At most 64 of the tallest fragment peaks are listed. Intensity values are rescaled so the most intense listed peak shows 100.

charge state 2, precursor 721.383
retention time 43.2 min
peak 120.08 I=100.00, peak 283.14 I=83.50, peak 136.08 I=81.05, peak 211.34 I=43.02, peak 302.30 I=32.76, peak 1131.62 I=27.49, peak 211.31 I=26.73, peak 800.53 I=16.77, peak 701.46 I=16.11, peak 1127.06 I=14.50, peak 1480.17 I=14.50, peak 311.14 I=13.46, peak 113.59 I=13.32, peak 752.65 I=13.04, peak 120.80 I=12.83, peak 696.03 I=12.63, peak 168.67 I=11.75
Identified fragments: y6 (701.46), y7 (800.53), y10 (1131.62), b2 (311.14), a2 (283.14), imm F (120.08), imm Y (136.08)
Ranking: {"FYSDEVLQTIVK": "good"}
Chemical formula: C67H104N14O21; Calculated monoisotopic mass: 1440.7500 Da; Explained intensity: 63%; Bond coverage: 3 of 11; Observed mass: 1440.751 Da

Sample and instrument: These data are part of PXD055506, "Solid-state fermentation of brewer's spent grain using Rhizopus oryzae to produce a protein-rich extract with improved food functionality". The study covers Hordeum vulgare and Rhizopus arrhizus. Conditions of this sample: treatment: solid-state fermentation with Rhizopus oryzae; material: brewer's spent grain. Proteolysis was carried out with trypsin. Instrument: Q Exactive HF (fragmentation by HCD).